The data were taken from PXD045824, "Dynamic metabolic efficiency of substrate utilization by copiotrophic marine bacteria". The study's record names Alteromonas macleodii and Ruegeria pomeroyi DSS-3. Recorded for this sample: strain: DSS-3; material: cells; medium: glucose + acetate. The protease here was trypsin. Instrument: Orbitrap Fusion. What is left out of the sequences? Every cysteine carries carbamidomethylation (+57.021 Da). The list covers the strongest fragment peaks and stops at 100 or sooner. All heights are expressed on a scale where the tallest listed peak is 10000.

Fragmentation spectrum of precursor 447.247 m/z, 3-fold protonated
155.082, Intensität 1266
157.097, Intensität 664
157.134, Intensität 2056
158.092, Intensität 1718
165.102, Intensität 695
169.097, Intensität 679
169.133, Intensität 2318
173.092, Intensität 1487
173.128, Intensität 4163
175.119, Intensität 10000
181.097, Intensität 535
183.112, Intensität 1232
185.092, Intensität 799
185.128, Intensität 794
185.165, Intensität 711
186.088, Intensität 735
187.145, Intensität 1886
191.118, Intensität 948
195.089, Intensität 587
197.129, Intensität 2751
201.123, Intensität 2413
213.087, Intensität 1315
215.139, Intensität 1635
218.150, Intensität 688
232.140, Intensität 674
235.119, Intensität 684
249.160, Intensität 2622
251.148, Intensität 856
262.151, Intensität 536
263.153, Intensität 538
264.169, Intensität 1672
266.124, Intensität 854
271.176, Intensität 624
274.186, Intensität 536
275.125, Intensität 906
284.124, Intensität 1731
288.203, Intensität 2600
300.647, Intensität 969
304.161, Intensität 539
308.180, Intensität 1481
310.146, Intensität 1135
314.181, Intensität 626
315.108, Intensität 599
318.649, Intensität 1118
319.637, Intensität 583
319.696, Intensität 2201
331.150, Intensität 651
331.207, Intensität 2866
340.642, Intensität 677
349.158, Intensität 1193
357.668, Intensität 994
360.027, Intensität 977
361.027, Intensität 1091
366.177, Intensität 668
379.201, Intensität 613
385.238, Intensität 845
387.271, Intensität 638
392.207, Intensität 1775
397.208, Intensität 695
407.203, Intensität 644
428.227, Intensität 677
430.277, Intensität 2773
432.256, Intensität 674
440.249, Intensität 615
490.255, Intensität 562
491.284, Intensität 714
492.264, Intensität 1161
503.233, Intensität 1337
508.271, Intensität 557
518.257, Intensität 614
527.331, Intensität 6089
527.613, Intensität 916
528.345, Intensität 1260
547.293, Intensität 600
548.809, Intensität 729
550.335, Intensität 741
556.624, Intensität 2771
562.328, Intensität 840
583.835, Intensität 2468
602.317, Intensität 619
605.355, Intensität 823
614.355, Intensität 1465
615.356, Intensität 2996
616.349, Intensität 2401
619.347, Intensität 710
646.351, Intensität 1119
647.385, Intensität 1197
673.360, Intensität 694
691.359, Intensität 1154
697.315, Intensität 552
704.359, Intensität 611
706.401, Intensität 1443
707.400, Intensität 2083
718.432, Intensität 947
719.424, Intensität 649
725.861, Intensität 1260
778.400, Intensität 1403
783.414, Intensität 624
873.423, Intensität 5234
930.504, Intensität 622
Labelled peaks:
| m/z | ion |
|---|---|
| 175.12 | y1 |
| 232.14 | y2 |
| 331.21 | y3 |
| 430.28 | y4 |
| 527.33 | y5 |
| 264.17 | y5^2+ |
| 349.16 | b3 |
| 357.67 | b6^2+ |
| 407.20 | b7^2+ |
| 158.09 | y1-NH3 |
| 314.18 | y3-NH3 |
| 331.15 | b3-H2O |
| 366.18 | HLD internal |
| 503.23 | HHLD internal |
What it could be: {"NPHHLDVPVVGR": "99%"}
PTMs: none | Molecular formula: C59H94N20O16 | Share of listed intensity explained: 24% | Cleavages seen: 7 of 11 | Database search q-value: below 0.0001 | Protein's organism: Ruegeria pomeroyi | Observed mass: 1338.719 Da